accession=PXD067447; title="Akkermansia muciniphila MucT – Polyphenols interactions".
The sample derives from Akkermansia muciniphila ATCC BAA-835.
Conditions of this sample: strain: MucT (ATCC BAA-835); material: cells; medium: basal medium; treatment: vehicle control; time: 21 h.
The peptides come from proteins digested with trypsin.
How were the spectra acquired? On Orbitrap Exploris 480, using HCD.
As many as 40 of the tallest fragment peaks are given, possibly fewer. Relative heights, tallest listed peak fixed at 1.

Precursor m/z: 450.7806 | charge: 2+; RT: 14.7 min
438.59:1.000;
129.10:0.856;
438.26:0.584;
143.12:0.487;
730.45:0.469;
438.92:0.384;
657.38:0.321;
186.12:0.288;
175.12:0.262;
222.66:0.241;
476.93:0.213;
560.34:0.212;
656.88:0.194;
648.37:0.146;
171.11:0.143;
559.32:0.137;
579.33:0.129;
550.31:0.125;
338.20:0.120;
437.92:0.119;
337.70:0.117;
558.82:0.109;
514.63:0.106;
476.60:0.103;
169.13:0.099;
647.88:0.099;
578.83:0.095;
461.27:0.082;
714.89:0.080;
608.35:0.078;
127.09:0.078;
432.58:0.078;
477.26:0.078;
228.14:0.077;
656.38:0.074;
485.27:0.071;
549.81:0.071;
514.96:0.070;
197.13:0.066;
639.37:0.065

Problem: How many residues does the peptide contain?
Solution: 9 residues in total.

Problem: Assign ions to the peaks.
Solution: y1-H2O (129.10), a2 (143.12), y7 (730.45), y5 (560.34), b2 (171.11), y4 (461.27), b3 (228.14)

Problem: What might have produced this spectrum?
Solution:
- GLGLVDAKK | 98%